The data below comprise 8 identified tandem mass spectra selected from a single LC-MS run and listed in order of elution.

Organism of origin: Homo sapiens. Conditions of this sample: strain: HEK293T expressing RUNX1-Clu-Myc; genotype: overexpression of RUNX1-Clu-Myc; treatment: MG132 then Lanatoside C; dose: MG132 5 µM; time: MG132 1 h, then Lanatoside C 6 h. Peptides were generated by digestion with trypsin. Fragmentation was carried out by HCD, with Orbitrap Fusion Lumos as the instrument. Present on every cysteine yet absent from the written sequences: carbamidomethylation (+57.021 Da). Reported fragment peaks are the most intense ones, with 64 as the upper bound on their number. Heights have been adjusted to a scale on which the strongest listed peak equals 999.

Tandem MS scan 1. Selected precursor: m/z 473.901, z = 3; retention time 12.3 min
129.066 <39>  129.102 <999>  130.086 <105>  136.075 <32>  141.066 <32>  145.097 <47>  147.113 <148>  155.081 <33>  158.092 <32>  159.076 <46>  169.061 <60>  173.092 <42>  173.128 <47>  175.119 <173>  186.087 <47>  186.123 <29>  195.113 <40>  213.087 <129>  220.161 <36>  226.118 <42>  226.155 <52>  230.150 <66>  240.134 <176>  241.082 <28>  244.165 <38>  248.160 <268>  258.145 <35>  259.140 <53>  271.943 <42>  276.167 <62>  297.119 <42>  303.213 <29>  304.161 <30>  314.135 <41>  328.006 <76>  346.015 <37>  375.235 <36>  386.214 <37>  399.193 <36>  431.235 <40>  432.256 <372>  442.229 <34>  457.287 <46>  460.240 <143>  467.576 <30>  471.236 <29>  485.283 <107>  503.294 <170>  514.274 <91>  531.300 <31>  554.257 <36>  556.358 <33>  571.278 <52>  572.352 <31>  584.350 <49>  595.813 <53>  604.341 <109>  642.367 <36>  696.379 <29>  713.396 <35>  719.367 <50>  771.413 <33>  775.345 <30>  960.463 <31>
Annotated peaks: 147.11: y1 +K, 248.16: y2 +T, 460.24: y4 +PD, 775.35: y7 +DAE, 960.46: b8, 129.10: y1-H2O, 130.09: y1-NH3, 230.15: y2-H2O, 173.09: y3-H2O 2+, 442.23: y4-H2O, 696.38: b6-CH4SO, 314.14: int. PDT
Proposed peptide: RKM(ox)VNDAEPDTK
Probability: 0.90
Other possibilities: nothing close
Modifications: oxidation on M3; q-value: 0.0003; Taxon: Homo sapiens; Measured neutral mass: 1418.681 Da

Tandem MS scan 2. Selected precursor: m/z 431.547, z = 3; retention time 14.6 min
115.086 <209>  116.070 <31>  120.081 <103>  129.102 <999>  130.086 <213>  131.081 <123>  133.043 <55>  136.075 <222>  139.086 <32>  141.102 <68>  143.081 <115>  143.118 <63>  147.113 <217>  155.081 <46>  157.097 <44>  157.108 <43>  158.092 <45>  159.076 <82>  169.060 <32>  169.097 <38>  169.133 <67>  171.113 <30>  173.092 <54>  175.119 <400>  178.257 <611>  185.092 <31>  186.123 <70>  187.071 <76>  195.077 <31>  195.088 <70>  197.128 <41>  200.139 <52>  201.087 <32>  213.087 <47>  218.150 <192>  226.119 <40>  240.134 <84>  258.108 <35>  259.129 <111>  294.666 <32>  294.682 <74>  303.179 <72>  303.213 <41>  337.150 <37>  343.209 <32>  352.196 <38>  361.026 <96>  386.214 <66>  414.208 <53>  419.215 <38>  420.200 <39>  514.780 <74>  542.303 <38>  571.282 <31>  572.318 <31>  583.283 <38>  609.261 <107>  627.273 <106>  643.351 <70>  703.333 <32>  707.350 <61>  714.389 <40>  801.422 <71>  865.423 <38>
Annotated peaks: 175.12: y1 +R, 303.21: y2 +K, 707.35: y6, 865.42: y8 +SA, 143.08: b2 +AA, 157.11: y1-H2O, 158.09: y1-NH3, 572.32: y5-CH4SO, 643.35: y6-CH4SO, 714.39: y7-CH4SO, 801.42: y8-CH4SO, 115.09: a2
Proposed peptide: AAEGVSAADM(ox)AKR
Probability: 0.90
Other possibilities: nothing close
Modifications: oxidation on M10; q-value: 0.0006; Taxon: Homo sapiens; Measured neutral mass: 1291.619 Da

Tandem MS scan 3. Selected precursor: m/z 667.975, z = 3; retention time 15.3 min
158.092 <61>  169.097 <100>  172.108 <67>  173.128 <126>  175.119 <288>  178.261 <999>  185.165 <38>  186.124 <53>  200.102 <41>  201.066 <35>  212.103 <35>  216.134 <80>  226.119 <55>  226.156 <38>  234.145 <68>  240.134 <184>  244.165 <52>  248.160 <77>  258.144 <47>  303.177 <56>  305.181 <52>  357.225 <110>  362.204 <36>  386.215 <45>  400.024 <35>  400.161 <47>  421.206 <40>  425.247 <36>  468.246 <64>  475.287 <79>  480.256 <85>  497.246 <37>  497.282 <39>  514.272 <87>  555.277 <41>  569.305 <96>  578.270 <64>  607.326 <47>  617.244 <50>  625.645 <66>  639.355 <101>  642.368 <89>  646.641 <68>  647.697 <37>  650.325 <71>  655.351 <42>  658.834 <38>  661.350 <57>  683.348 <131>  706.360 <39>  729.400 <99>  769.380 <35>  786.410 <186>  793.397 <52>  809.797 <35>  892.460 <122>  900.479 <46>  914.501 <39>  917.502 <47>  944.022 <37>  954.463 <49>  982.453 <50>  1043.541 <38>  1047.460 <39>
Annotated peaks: 175.12: y1 +R, 303.18: y2 +Q, 578.27: y4 +QM(ox), 706.36: y5 +K, 793.40: y6 +S, 357.23: b3 +SIR, 569.31: b5 +PD, 683.35: b6 +N, 158.09: y1-NH3, 386.22: y3-CH4SO, 514.27: y4-CH4SO, 642.37: y5-CH4SO, 729.40: y6-CH4SO, 892.46: y7-CH4SO, 982.45: b9-CH4SO, 173.13: a2, 655.35: a6, 646.64: parent-CH4SO 3+
Proposed peptide: SIRPDNM(ox)SEYSKQM(ox)QR
Probability: 0.99
Other possibilities: nothing close
Modifications: oxidation on M7 and oxidation on M14; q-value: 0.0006; Measured neutral mass: 2000.903 Da

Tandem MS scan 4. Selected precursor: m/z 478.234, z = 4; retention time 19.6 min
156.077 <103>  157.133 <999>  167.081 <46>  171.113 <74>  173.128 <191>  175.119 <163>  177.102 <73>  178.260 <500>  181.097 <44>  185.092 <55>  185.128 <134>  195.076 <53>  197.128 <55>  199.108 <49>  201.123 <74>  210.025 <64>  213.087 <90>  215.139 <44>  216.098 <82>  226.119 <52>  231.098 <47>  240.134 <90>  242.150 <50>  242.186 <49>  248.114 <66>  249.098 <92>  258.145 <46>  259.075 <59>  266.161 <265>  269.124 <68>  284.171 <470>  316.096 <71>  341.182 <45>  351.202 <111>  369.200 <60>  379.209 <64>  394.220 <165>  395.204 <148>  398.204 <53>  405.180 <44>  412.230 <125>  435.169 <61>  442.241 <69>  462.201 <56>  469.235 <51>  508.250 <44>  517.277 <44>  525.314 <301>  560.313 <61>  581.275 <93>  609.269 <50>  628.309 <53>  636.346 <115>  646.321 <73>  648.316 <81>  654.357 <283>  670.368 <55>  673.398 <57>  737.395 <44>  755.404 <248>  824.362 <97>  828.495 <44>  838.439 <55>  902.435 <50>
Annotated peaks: 284.17: y2 +HK, 412.23: y3 +Q, 525.31: y4 +I, 654.36: y5 +E, 755.40: y6 +T, 902.44: y7 +M(ox), 185.13: b2 +AI, 646.32: b6, 266.16: y2-H2O, 394.22: y3-H2O, 395.20: y3-NH3, 636.35: y5-H2O, 737.40: y6-H2O, 369.20: y6-H2O 2+, 838.44: y7-CH4SO, 628.31: b6-H2O, 157.13: a2, 213.09: int. TE-H2O, 216.10: int. TN, 231.10: int. TE, 240.13: int. KE-H2O, 242.15: int. IQ, 242.19: int. IK, 258.15: int. KE, 379.21: int. IQH, 405.18: int. KEM(ox), 462.20: int. KEM(ox)G, 508.25: int. EIQH
Proposed peptide: AIKEM(ox)GFTNM(ox)TEIQHK
Probability: 0.99
Other possibilities: nothing close
Modifications: oxidation on M5 and oxidation on M10; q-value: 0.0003; Taxon: Homo sapiens; Measured neutral mass: 1908.907 Da

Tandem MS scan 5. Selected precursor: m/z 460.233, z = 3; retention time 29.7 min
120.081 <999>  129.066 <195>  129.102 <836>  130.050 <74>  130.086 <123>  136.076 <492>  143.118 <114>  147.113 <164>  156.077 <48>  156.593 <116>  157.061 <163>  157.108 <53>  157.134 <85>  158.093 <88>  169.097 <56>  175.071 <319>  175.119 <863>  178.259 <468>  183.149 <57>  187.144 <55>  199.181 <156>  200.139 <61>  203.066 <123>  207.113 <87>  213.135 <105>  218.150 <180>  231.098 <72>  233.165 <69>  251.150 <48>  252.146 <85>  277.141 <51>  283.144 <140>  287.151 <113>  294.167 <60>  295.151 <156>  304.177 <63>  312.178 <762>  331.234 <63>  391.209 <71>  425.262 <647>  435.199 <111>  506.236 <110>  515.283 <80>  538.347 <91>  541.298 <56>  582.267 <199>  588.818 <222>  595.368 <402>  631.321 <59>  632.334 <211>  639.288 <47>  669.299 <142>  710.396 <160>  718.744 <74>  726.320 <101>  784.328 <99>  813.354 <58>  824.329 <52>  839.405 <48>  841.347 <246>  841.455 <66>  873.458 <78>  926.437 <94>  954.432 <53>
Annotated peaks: 175.12: y1 +R, 312.18: y2 +H, 156.59: y2 2+, 425.26: y3 +L, 213.14: y3 2+, 231.10: b2 +ET, 954.43: b8, 157.11: y1-H2O, 158.09: y1-NH3, 294.17: y2-H2O, 295.15: y2-NH3, 926.44: a8
Proposed peptide: ETHSLWEALHR
Probability: 0.90
Other possibilities: nothing close
Modifications: none; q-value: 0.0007; Taxon: Homo sapiens; Measured neutral mass: 1377.677 Da

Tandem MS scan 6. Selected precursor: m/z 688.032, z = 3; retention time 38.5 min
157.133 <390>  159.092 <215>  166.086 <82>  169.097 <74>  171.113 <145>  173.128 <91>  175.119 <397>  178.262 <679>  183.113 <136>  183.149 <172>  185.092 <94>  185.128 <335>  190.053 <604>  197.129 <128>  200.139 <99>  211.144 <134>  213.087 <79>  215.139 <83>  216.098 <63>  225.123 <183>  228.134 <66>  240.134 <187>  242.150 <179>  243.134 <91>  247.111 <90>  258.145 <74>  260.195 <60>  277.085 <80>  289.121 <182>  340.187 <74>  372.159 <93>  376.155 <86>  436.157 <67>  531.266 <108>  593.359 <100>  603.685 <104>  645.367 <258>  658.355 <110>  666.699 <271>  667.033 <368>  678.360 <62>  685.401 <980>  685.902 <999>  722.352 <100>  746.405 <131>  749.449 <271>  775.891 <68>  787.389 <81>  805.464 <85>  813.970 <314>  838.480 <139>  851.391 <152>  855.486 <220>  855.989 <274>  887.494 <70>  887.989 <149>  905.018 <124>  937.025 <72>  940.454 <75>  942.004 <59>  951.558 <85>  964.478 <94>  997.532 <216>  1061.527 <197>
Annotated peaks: 175.12: y1 +R, 593.36: y10 2+, 685.40: y12 2+ +PS, 749.45: y13 2+ +K, 813.97: y14 2+ +E, 887.49: y15 2+ +M(ox), 937.03: y16 2+ +V, 190.05: b1 +(ac)-M(ox), 289.12: b2 +V, 436.16: b3 +M(ox), 805.46: y14-NH3 2+, 855.49: y15-CH4SO 2+, 905.02: y16-CH4SO 2+, 225.12: b2-CH4SO, 372.16: b3-CH4SO, 666.70: parent-CH4SO 3+, 376.16: int. VM(ox)E, 667.03: parent-CH4SO 3+ 13C, 685.90: y12 2+ 13C, 855.99: y15-CH4SO 2+ 13C
Proposed peptide: (ac)-M(ox)VM(ox)EKPSPLLVGREFVR
Probability: 0.90
Other possibilities: nothing close
Modifications: acetylation on the N-terminus, oxidation on M1 and oxidation on M3; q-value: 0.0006; Measured neutral mass: 2061.074 Da

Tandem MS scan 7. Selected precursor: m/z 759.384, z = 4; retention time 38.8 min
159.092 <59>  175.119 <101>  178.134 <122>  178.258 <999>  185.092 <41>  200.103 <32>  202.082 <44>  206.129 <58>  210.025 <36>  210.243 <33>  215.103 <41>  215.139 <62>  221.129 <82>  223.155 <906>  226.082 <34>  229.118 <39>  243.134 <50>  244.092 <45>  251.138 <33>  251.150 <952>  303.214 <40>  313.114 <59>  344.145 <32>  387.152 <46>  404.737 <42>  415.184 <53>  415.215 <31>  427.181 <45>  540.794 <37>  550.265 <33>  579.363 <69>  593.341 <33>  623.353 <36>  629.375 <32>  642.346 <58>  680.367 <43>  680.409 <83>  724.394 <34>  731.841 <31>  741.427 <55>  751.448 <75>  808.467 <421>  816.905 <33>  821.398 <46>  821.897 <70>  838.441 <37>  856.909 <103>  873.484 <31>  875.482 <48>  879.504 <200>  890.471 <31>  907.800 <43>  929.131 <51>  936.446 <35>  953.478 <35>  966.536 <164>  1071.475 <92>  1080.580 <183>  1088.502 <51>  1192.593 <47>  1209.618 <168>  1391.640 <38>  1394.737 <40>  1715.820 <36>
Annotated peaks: 303.21: y2 +RK, 579.36: y4 +YI, 680.41: y5 +T, 751.45: y6 +A, 808.47: y7 +G, 404.74: y7 2+, 879.50: y8 +A, 966.54: y9 +S, 1080.58: y10 +N, 540.79: y10 2+, 1209.62: y11 +E, 251.15: b2 +HL, 1071.48: b10, 821.40: b15 2+, 856.91: b16 2+ +A, 1192.59: y11-NH3, 427.18: b8-H2O 2+, 223.16: a2, 185.09: int. PS, 200.10: int. AGA, 202.08: int. NS, 215.10: int. VD, 215.14: int. LE-CO, 226.08: int. EN-H2O, 229.12: int. VE, 243.13: int. LE, 244.09: int. EN, 344.15: int. DVE, 387.15: int. PSSD, 415.18: int. DVEA, 821.90: b15 2+ 13C
Proposed peptide: HLPSSDSM(ox)SLKVDVEALENSAGATYIRK
Probability: 0.90
Other possibilities: nothing close
Modifications: oxidation on M8; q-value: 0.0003; Taxon: Homo sapiens; Measured neutral mass: 3033.507 Da

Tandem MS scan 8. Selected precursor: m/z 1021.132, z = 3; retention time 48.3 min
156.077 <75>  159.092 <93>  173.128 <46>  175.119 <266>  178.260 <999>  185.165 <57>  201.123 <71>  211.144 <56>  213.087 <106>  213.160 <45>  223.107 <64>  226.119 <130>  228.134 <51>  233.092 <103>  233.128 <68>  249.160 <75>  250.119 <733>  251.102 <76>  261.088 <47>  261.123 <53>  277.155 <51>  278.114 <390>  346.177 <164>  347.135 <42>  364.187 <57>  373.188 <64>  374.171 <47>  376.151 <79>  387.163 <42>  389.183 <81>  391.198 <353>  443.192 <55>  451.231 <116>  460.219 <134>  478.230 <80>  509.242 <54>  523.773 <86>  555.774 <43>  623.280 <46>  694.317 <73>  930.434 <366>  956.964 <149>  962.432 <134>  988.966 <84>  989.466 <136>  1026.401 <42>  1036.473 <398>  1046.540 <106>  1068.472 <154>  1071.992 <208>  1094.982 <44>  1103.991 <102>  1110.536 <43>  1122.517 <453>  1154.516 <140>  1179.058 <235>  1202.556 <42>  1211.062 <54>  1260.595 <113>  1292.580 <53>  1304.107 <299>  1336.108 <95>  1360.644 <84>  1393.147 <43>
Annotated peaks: 175.12: y1 +R, 451.23: y3 +FE, 226.12: y3 2+, 694.32: y5 +NE, 1110.54: y8 +IM(ox)R, 555.77: y8 2+, 962.43: y15 2+, 1068.47: y17 2+ +PD, 1103.99: y18 2+ +A, 1154.52: y19 2+ +T, 1211.06: y20 2+ +L, 1292.58: y21 2+ +Y, 1336.11: y22 2+ +S, 278.11: b2 +NY, 391.20: b3 +L, 478.23: b4 +S, 1046.54: y8-CH4SO, 523.77: y8-CH4SO 2+, 930.43: y15-CH4SO 2+, 1036.47: y17-CH4SO 2+, 1071.99: y18-CH4SO 2+, 1094.98: y18-H2O 2+, 1122.52: y19-CH4SO 2+, 1179.06: y20-CH4SO 2+, 1260.60: y21-CH4SO 2+, 1304.11: y22-CH4SO 2+, 261.09: b2-NH3, 373.19: b3-H2O, 374.17: b3-NH3, 460.22: b4-H2O, 623.28: b5-H2O, 250.12: a2, 346.18: int. YLS-H2O, 364.19: int. YLS, 376.15: int. PDY
Proposed peptide: NYLSYLTAPDYSAFETDIM(ox)RNEFER
Probability: 0.99
Other possibilities: nothing close
Modifications: oxidation on M19; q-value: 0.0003; Taxon: Homo sapiens; Measured neutral mass: 3060.374 Da